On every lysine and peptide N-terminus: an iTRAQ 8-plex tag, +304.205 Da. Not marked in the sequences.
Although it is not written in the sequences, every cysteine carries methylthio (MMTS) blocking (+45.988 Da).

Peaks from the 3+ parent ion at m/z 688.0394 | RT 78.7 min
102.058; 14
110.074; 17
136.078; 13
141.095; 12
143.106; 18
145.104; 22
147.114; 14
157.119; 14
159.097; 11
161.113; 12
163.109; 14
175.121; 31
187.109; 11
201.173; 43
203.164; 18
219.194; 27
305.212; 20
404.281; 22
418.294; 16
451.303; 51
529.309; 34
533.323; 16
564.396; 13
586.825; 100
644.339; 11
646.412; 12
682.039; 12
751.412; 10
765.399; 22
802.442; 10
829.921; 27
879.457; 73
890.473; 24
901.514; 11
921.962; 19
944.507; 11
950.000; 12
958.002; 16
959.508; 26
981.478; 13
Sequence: VEIEDDRVLQISGER (0.99)
Elemental formula: C80[13C]7H148N25[15N]O31
Theoretical neutral mass: 2061.1009 Da
Precursor mass error: -2.2 ppm
Backbone bonds with an ion: 10 of 14
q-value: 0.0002
Precursor neutral mass: 2061.096 Da
Matched peaks: y10++ 586.825; y9++ 529.309; y1 175.121; y14++ 829.921; b5 890.473; y13++ 765.399; b1 404.281; cleaved tag 305.212; b2 533.323; precursor-H2O+++ 682.039; b3 646.412; y11++ 644.339; y8 901.514; b14++ 944.507; y7 802.442; b10++ 751.412

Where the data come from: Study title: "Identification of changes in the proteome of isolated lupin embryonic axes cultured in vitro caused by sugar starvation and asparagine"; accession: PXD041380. The study's record names Lupinus albus and Lupinus mutabilis. Experimental condition: material: embryonic axes; time: 96 h in vitro culture; medium: Heller medium. Enzyme used for proteolysis: trypsin. Instrument | Q Exactive.